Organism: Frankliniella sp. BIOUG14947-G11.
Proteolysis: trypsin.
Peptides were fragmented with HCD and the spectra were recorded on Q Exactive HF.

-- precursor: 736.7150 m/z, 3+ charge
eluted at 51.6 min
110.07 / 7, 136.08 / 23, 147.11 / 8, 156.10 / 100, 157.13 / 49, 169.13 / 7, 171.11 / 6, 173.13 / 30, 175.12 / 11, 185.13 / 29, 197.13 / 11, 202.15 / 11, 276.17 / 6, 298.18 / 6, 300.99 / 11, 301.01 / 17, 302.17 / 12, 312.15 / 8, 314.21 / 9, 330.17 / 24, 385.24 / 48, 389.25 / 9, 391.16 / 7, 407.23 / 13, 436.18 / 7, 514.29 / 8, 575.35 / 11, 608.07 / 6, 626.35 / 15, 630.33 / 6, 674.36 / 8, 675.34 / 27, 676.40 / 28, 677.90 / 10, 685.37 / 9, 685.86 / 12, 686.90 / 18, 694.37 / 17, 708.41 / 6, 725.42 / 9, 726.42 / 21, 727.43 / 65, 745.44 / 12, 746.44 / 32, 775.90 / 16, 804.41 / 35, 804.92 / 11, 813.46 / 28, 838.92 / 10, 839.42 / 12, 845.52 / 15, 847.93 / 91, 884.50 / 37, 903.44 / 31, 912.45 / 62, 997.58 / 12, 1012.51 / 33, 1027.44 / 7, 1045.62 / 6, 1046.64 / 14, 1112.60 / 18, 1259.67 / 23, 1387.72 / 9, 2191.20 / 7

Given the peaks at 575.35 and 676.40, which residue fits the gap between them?
It works out to 101.05, which fits threonine (T) (residue mass 101.05).

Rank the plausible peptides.
ALK(+72.02)ESGYQFDIAHTSVLTR
Match probability: 90%
Other contenders: none close

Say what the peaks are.
| m/z | ion |
|---|---|
| 847.93 | y(15)^2+ |
| 912.45 | y(16)^2+ |
| 157.13 | a(2) |
| 385.24 | b(3) |
| 884.50 | y(8) |
| 804.41 | y(14)^2+ |
| 1012.51 | y(17)^2+ |
| 903.44 | y(16)-H2O^2+ |
| 185.13 | b(2) |
| 676.40 | y(6) |
| 813.46 | y(7) |
| 675.34 | y(17)^3+ |
| 330.17 | int. K(+72.02)E |
| 136.08 | imm Y |
| 1259.67 | y(11) |
| 1112.60 | y(10) |
| 694.37 | y(12)^2+ |
| 775.90 | y(13)^2+ |
| 407.23 | y(7)^2+ |
| 997.58 | y(9) |
| 685.86 | y(12)-NH3^2+ |
| 302.17 | int. K(+72.02)E-CO |
| 839.42 | y(15)-NH3^2+ |
| 175.12 | y(1) |
| 575.35 | y(5) |
| 838.92 | y(15)-H2O^2+ |
| 314.21 | int. LK(+72.02) |
| 1387.72 | y(12) |
| 685.37 | y(12)-H2O^2+ |
| 389.25 | y(3) |
| 514.29 | b(4) |
| 312.15 | int. K(+72.02)E-H2O |
| 436.18 | int. SGYQ |
| 110.07 | imm H |
| 391.16 | int. QFD |
| 276.17 | y(2) |
| 630.33 | y(11)^2+ |